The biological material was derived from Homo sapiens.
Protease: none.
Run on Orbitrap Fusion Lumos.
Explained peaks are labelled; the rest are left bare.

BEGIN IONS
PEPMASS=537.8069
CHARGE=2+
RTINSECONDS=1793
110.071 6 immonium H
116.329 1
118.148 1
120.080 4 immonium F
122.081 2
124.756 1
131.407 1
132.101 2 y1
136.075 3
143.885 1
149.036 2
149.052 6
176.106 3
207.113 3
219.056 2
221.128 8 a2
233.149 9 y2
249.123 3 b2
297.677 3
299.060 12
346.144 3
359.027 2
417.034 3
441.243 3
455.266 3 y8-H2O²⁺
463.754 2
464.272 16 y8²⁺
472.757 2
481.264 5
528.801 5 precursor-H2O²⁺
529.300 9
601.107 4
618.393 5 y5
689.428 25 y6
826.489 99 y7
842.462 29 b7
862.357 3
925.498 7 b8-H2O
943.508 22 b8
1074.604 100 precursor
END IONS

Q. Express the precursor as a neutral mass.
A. First m/z − 1.00728, then × 2: 1073.599 Da.

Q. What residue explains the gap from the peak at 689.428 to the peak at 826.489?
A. They sit 137.061 apart, and that matches histidine (H) (residue mass 137.059).

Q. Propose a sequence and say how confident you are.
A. FTHARTKTL (prob. 0.99)

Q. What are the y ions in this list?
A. y1, y2, y5, y6, y7 and y8.

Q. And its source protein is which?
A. Guanylate-binding protein 6 (GBP6, Q6ZN66), residues 273 to 281.